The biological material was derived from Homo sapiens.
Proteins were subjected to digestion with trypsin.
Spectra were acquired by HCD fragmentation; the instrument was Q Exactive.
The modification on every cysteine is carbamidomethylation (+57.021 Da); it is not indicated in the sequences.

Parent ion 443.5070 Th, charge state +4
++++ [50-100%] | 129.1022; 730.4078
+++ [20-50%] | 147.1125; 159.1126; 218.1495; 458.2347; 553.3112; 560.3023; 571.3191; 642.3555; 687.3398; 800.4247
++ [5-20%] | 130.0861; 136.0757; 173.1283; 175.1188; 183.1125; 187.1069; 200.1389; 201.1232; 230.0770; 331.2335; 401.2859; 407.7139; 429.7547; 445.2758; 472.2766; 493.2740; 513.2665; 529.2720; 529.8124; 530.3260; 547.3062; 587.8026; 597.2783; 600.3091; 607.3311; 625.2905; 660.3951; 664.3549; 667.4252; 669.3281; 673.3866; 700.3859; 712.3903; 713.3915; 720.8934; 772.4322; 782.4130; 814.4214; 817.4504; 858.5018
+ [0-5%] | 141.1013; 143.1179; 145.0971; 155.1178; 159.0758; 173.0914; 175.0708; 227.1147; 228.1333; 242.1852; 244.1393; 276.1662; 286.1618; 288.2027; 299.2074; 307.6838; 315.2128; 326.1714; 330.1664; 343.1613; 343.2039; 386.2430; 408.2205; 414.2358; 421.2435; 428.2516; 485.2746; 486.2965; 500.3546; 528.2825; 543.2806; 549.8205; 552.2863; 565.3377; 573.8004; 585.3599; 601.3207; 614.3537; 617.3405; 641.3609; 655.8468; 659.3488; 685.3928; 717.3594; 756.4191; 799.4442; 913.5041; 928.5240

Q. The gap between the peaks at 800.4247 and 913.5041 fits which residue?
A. The distance between the peaks is 113.0794, which fits the residue mass of leucine or isoleucine (L/I), 113.0841.

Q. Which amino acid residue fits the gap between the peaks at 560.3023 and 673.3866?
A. They sit 113.0843 apart, and that matches leucine or isoleucine (L/I) (residue mass 113.0841).

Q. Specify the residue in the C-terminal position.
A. Lysine, i.e. K.

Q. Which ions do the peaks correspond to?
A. 147.1125 [y1]; 218.1495 [y2]; 331.2335 [y3]; 445.2758 [y4]; 560.3023 [y5]; 673.3866 [y6]; 730.4078 [y7]; 858.5018 [y8]; 429.7547 [y8++]; 486.2965 [y9++]; 529.8124 [y10++]; 553.3112 [y16+++]; 201.1232 [b2]; 571.3191 [b5]; 286.1618 [b5++]; 642.3555 [b6]; 713.3915 [b7]; 800.4247 [b8]; 913.5041 [b9]; 549.8205 [b11++]; 720.8934 [b14++]; 129.1022 [y1-H2O]; 130.0861 [y1-NH3]; 200.1389 [y2-H2O]; 428.2516 [y4-NH3]; 543.2806 [y5-NH3]; 421.2435 [y8-NH3++]; 183.1125 [b2-H2O]; 782.4130 [b8-H2O]; 173.1283 [a2]; 685.3928 [a7]; 772.4322 [a8]; 159.0758 [internal AS]; 228.1333 [internal NL]; 230.0770 [internal N(deam)N]; 242.1852 [internal LK]; 244.1393 [internal SR]; 299.2074 [internal LKG]; 343.1613 [internal LN(deam)N]; 414.2358 [internal KGLN(deam)]; 458.2347 [internal SRVD]

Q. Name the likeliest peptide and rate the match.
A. ISRVDAASLKGLN(deam)NLAK
Probability: 95%
Alternatives: none found

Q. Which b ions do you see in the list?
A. b2, b5, b6, b7, b8, b9, b11 and b14.